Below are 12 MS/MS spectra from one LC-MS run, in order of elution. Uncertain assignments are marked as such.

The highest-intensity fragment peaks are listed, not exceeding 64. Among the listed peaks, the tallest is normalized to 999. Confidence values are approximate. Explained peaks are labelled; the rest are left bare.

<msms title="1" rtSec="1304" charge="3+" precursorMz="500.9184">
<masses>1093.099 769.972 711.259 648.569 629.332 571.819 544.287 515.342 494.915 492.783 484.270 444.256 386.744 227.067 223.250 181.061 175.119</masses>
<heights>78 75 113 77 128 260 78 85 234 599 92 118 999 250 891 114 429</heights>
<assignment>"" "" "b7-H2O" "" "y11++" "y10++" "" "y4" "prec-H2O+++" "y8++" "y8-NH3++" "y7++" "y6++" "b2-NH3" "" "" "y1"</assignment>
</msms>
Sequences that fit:
1. QDDGTPDKD(me)AIRR, toss-up
2. QDDGTPDK(me)DAIRR, long shot
3. QDDGTPDKDAIR(me)R, long shot
The peaks do not settle the modification site.
Observed mass: 1499.733 Da

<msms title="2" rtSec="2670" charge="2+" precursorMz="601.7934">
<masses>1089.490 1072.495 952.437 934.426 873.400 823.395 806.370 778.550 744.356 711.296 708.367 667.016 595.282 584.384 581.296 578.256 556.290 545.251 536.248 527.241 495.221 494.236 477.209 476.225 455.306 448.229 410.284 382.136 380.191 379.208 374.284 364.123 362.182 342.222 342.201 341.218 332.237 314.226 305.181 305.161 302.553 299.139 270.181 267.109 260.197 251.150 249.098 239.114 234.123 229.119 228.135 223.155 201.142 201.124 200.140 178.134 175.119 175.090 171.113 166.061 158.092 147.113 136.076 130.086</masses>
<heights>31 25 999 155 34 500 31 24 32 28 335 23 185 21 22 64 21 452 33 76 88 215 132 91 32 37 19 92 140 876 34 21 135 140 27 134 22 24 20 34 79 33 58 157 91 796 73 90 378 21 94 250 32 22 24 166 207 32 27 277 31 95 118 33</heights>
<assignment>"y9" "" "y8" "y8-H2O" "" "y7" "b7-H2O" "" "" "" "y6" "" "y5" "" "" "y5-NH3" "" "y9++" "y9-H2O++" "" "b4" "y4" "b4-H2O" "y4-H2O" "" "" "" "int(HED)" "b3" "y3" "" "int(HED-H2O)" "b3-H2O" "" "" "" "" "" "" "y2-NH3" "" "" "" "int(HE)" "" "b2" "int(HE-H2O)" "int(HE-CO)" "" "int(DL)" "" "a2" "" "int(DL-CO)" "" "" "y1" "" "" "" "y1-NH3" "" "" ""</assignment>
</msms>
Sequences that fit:
1. LHEDLTN(deam)GFR, near certain
Modified residues: deamidation on N7; Bonds covered: 8 of 9; Observed mass: 1201.572 Da

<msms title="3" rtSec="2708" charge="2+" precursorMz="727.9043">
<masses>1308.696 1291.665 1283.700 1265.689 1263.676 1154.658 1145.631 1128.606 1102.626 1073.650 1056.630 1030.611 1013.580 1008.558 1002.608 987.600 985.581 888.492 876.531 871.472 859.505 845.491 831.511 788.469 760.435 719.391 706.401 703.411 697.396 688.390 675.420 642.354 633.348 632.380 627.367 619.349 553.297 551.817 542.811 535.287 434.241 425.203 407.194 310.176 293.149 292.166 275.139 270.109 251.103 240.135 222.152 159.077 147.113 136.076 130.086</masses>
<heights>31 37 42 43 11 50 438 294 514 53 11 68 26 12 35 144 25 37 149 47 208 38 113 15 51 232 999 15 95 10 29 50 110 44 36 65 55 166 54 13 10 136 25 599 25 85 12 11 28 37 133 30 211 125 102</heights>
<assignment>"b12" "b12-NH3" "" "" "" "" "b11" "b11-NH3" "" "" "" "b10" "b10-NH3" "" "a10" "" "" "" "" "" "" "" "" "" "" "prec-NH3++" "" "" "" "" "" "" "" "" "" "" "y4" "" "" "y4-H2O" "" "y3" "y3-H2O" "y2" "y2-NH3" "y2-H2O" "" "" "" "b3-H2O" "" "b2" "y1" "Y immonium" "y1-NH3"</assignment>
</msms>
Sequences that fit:
1. ASVGFK(cam)VGVKDYK, long shot
Observed mass: 1453.794 Da

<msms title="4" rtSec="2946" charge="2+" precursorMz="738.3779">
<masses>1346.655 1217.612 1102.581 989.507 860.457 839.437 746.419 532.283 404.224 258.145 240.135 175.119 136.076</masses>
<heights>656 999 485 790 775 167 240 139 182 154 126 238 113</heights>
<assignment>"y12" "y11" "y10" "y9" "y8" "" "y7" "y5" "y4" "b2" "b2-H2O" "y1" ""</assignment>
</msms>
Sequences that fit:
1. KEDLENTLQSAAR isolated at M+1, near certain
Modified residues: none; Bonds covered: 9 of 12; Observed mass: 1474.741 Da (M+1 peak)

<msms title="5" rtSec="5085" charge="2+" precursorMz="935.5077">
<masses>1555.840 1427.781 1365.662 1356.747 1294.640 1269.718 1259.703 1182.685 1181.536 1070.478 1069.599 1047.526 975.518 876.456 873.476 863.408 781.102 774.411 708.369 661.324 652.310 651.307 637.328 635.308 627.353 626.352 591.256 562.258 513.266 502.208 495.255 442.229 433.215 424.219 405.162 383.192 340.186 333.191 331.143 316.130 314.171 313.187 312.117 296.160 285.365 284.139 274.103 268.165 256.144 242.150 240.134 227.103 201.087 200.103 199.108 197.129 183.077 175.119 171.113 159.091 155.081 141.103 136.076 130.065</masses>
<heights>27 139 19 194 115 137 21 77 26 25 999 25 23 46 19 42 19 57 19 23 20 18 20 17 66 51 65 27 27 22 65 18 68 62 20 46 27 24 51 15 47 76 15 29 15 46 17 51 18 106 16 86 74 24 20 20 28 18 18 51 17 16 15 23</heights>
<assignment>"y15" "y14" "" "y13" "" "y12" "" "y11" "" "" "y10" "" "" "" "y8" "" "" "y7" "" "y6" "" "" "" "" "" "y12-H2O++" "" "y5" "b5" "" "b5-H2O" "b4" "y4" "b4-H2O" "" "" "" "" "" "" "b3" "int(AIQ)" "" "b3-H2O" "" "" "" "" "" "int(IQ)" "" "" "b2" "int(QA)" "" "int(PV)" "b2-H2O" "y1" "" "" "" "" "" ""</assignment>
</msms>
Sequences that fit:
1. EAIQASSIPVVLVENSGR isolated at M+1, near certain
Modified residues: none; Bonds covered: 13 of 17; Observed mass: 1869.001 Da (M+1 peak)

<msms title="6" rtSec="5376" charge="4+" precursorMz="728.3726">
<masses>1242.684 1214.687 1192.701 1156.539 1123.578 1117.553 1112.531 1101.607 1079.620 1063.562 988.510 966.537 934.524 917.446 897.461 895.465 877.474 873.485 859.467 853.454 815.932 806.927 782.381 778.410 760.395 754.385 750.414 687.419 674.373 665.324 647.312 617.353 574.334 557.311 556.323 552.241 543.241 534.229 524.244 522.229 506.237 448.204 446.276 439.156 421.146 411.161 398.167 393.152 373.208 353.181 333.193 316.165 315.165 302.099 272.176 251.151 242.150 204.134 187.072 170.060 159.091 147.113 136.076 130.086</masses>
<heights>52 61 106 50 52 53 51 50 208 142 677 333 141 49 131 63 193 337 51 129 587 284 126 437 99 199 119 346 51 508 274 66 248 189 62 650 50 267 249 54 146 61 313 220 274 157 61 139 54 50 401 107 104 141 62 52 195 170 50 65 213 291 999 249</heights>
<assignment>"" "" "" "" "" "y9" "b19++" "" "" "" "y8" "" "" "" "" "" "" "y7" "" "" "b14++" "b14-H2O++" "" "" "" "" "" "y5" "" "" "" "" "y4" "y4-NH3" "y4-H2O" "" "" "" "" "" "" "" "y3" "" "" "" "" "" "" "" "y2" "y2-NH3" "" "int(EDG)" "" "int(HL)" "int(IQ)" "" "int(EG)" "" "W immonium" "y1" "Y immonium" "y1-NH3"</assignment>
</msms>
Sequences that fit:
1. DHLILVTVRPEGWNYEDGEIQLWK, very likely
Modified residues: none; Bonds covered: 9 of 23; Observed mass: 2909.461 Da; Specificity: one end was not made by the enzyme

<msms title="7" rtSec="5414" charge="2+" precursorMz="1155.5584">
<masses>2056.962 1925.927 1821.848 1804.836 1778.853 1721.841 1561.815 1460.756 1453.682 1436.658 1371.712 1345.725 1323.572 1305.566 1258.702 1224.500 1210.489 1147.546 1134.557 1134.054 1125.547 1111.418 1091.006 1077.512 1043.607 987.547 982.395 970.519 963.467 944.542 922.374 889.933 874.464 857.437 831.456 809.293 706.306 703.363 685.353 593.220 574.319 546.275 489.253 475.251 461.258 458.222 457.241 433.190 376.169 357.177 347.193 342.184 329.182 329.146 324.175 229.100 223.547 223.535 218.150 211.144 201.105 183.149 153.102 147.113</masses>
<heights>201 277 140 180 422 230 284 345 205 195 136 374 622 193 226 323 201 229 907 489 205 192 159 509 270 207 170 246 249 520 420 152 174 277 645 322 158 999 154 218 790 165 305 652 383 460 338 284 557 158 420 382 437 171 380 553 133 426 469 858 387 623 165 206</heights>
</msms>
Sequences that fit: no peptide assigned
Observed mass: 2309.102 Da

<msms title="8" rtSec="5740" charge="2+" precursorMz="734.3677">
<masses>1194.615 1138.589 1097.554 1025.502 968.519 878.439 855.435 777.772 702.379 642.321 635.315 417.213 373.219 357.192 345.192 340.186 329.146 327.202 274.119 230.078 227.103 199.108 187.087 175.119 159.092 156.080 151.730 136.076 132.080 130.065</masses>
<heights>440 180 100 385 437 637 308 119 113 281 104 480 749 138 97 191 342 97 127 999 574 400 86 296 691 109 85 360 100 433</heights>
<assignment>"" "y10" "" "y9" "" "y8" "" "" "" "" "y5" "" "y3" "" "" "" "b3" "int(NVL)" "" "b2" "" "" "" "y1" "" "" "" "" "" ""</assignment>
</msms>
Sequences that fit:
1. DNVLFGSVFDPTR isolated at M+1, near certain
Modified residues: none; Bonds covered: 7 of 12; Observed mass: 1466.721 Da (M+1 peak)

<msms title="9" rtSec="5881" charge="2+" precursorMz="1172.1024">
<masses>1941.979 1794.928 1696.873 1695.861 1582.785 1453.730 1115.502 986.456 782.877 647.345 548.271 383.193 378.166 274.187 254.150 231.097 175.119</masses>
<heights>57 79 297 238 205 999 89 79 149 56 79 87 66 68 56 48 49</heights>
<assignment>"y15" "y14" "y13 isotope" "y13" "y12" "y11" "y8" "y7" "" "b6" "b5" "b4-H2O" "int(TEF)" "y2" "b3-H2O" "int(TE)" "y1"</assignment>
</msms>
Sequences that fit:
1. GLTEFVLEPLKEEQYYEVR isolated at M+1, near certain
Modified residues: none; Bonds covered: 9 of 18; Observed mass: 2342.190 Da (M+1 peak)

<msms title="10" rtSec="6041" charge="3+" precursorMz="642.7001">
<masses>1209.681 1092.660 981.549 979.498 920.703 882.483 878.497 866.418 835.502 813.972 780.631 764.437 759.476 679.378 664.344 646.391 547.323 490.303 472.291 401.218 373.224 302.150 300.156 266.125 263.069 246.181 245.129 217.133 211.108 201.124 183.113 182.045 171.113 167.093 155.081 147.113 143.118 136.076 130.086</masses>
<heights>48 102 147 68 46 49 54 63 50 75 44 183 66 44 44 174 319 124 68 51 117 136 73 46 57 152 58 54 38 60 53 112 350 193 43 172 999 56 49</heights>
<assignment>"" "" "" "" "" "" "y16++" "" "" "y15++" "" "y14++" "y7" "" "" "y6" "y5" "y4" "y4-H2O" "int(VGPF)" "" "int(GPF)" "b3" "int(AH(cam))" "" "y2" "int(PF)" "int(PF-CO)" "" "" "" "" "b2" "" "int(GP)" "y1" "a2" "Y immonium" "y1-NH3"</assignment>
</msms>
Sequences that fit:
1. GIEVGLAH(cam)GYLLVGPFVK, likely
Observed mass: 1925.078 Da

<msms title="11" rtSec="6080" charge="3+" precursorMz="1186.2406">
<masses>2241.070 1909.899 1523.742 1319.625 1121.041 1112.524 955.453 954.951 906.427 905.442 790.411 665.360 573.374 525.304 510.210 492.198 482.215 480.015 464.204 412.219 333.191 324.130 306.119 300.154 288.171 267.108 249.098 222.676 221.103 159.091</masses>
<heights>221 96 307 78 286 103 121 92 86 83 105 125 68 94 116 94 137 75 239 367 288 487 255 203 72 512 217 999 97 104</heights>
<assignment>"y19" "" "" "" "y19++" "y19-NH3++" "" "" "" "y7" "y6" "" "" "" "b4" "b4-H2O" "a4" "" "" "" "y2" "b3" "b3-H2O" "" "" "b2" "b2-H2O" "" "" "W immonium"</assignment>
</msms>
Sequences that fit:
1. EHGWPSSTLFATPPTNDEDRANLIDTLQDWK isolated at M+2, toss-up
Observed mass: 3555.700 Da (M+2 peak)

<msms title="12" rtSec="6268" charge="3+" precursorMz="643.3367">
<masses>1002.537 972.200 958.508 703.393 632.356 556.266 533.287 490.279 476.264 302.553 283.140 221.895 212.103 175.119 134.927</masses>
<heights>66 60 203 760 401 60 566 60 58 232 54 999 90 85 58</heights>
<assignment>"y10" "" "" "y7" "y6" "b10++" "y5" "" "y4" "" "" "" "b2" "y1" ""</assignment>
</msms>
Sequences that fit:
1. NPDEEKLVDAIAVGLGMR isolated at M+1, very likely
Modified residues: none; Bonds covered: 8 of 17; Observed mass: 1926.988 Da (M+1 peak)

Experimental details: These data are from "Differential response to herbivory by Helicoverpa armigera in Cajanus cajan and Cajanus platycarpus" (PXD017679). The sample under study is from Cajanus cajan. Experimental condition: material: leaf. Digested with trypsin. The instrument in this experiment was Q Exactive HF.